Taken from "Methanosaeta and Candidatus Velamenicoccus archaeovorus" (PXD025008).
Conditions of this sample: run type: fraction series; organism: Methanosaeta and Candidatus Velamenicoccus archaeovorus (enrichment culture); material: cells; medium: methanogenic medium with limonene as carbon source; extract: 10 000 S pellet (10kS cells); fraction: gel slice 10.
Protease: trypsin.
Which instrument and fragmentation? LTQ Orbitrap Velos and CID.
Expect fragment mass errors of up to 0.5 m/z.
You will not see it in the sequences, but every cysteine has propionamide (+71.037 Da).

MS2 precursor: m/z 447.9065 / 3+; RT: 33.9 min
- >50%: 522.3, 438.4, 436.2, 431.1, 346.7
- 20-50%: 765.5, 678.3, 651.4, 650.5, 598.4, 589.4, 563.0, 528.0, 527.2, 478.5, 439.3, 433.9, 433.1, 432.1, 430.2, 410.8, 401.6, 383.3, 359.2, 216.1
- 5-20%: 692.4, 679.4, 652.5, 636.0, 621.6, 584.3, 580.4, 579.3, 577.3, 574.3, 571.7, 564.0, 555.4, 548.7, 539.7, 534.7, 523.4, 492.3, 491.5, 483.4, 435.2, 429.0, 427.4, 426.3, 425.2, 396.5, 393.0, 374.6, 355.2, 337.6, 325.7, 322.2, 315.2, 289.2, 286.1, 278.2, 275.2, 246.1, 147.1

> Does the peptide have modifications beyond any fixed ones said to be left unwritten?
Negative.

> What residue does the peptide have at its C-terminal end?
Lysine (K)

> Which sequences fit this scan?
AKEFTDQYLVK - secure

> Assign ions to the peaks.
147.1: y1 | 246.1: y2 | 289.2: b5^2 | 325.7: y5^2 | 346.7: b6^2 | 359.2: y3 | 383.3: y6^2 | 410.8: b7^2 | 492.3: b8^2 | 522.3: y4 | 523.4: y4 isotope | 577.3: b5 | 598.4: b10^2 | 636.0: y10^2 | 650.5: y5 | 692.4: b6 | 765.5: y6